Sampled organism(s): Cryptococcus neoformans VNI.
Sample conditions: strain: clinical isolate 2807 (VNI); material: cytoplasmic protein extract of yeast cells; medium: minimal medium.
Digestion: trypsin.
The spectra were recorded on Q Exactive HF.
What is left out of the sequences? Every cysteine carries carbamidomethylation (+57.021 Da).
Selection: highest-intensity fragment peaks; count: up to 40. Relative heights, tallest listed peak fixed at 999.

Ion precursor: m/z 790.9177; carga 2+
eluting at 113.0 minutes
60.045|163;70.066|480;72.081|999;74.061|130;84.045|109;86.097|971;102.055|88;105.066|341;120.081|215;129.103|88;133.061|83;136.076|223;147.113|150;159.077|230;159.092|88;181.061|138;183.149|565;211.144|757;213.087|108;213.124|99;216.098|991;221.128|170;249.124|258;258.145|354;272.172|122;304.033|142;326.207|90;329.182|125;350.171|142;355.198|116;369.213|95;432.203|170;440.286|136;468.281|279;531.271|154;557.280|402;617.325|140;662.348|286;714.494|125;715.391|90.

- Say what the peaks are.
  72.081 -> V immonium; 86.097 -> L/I immonium; 211.144 -> internal-PL; 183.149 -> internal-PL-CO; 70.066 -> P immonium; 557.280 -> y9^2; 258.145 -> b3; 662.348 -> y11^2; 468.281 -> b5; 159.077 -> b2; 432.203 -> y3; 531.271 -> y4; 440.286 -> a5; 74.061 -> a1; 272.172 -> y2; 355.198 -> b4; 213.087 -> internal-PD; 715.391 -> y6; 159.092 -> W immonium

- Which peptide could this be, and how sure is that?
  * TGVPLPDWAIVCPR	0.99

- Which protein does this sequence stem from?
  Peptidase S9 prolyl oligopeptidase catalytic domain-containing protein (CNAG_07337, J9VE99), residues 872 to 885.

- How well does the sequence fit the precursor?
  The m/z should be 790.9163 in theory, so the error is +1.7 ppm.

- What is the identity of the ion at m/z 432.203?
  The peak at m/z 432.203 is assigned to y3, which represents the last 3 residues (CPR), charge 1+.

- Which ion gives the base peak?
  The peak at m/z 72.081 is the ion V immonium, which here means the immonium ion of valine.